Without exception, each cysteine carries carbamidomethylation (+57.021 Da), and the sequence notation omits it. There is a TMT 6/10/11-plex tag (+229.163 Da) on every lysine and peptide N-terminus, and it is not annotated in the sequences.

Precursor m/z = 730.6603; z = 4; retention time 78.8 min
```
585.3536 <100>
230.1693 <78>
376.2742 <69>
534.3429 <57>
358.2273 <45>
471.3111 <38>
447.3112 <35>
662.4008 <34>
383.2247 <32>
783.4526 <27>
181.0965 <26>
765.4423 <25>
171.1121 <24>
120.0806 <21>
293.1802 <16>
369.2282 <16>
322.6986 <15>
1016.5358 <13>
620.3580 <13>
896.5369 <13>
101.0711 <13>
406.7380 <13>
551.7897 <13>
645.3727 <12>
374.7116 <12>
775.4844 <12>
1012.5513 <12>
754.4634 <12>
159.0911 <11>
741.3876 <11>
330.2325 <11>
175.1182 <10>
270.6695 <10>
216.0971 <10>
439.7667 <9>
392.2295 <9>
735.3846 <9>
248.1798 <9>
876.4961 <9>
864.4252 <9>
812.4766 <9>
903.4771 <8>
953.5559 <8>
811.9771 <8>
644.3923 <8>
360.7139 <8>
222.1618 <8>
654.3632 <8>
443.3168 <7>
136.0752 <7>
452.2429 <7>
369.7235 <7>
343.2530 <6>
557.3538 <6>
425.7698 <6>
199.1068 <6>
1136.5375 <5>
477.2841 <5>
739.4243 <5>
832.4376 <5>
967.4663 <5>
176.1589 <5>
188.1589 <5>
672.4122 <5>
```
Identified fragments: [(585.3536, "b3+"), (230.1693, "whole tag"), (376.2742, "y1+"), (534.3429, "y3+"), (358.2273, "b1+"), (471.3111, "b2+"), (447.3112, "y2+"), (662.4008, "y4+"), (783.4526, "b5+"), (181.0965, "int PT-H2O"), (765.4423, "b5-H2O+"), (171.1121, "int LG"), (120.0806, "imm. F"), (322.6986, "y4-H2O++"), (1016.5358, "b14++"), (620.3580, "int DFK"), (896.5369, "b6+"), (101.0711, "imm. Q"), (645.3727, "y4-NH3+"), (775.4844, "y5+"), (1012.5513, "y14++"), (754.4634, "y9++"), (330.2325, "a1+"), (216.0971, "int SQ"), (735.3846, "int DFKD"), (876.4961, "y11++"), (812.4766, "y10++ M+1"), (953.5559, "b7+"), (811.9771, "y10++"), (644.3923, "y4-H2O+"), (443.3168, "a2+"), (557.3538, "a3+"), (199.1068, "int PT"), (672.4122, "y8-NH3++")]
First choice: QINPTLGSQEDFKDLLQSAK
Assignment confidence: 0.99
Monoisotopic mass: 2918.6322 Da; Matched intensity: 74%; Bond coverage: 15 of 19; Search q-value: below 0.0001; Source protein: Amino acid transporter heavy chain SLC3A2 (Slc3a2, P10852); Position in protein: 172-191; Order not shown by the fragments: P4-T5, S8-Q9, F12-D14

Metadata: The origin of the sample is Mus musculus. Experimental condition: material: CD4+ T cell blasts; extract: streptavidin affinity purification; mixed: p110δ-AviTag vs control pull-down, unstimulated vs TCR-stimulated. Protein digestion was performed with trypsin. Which instrument and fragmentation? Q Exactive Plus and HCD.